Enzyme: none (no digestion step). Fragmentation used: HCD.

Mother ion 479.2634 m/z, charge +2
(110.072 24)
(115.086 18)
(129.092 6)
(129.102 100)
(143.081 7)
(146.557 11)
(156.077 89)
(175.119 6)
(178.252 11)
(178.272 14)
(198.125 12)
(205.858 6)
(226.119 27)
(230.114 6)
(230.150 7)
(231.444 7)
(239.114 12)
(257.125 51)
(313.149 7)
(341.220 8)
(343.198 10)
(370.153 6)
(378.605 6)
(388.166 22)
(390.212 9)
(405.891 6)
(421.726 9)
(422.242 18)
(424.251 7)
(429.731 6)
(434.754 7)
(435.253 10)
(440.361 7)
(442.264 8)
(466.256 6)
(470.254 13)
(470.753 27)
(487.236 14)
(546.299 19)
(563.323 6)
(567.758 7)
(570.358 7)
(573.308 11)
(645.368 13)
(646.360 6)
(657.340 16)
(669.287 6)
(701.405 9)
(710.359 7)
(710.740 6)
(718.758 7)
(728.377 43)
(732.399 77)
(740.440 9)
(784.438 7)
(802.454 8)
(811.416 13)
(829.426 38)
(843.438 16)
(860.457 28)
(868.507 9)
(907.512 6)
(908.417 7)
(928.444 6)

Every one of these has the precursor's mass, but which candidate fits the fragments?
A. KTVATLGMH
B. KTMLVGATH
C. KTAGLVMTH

C
Count the b and y ions that match: 5 for A, 7 for B and 11 for C.

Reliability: 0.99
Interpreted peaks: 110.072 = immonium H, 156.077 = y(1), 230.114 = internal-TAG, 230.150 = b(2), 239.114 = y(2)-18, 257.125 = y(2), 341.220 = internal-AGLV, 343.198 = internal-TAGL, 370.153 = y(3)-18, 388.166 = y(3), 470.254 = p-18^2+, 470.753 = p-17^2+, 487.236 = y(4), 570.358 = b(6), 657.340 = y(6), 701.405 = b(7), 728.377 = y(7), 784.438 = b(8)-18, 802.454 = b(8), 811.416 = y(8)-18, 829.426 = y(8)